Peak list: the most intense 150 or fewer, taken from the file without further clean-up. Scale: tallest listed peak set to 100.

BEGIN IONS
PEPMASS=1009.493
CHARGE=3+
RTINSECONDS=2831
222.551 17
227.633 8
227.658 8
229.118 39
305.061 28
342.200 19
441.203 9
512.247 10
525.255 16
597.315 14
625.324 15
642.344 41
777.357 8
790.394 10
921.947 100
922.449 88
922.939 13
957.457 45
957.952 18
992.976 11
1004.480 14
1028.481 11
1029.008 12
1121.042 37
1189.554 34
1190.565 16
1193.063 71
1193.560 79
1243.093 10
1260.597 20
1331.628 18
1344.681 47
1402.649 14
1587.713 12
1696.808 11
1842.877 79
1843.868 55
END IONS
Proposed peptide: DLLSNVGSGGAAAAPSAGGAAAAGGAAAEEKAEEK (prob. 0.90)
PTMs: none | Share of listed intensity explained: 79% | Cleavages seen: 13 of 34 | Source protein: Large ribosomal subunit protein P1 (SMACR_05520, A0A8S8ZTY9) | Observed mass: 3025.457 Da | Order taken from the database: D1-L2, S4-V6, G7-S8, G9-A11, P15-A20, G24-A26, A27-K35
Identified fragments: 229.118 b2, 342.200 b3, 525.255 b5-H2O, 625.324 b6-NH3, 642.344 b6, 921.947 y21²⁺, 922.449 y21²⁺ 13C, 957.457 y22²⁺, 957.952 y22²⁺ 13C, 992.976 y23²⁺, 1004.480 y9, 1028.481 y24²⁺, 1121.042 y27²⁺, 1189.554 y12, 1190.565 y12 13C, 1193.063 y29²⁺, 1193.560 y29²⁺ 13C, 1260.597 y13, 1331.628 y14, 1402.649 y15, 1842.877 y21, 1843.868 y21 13C

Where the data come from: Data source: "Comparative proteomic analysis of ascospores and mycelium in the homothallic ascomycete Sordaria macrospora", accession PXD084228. Source organism: Sordaria macrospora. Conditions of this sample: genotype: wild type; medium: SWG medium. The proteins had been digested by trypsin. Instrument: Q Exactive HF; fragmentation: HCD.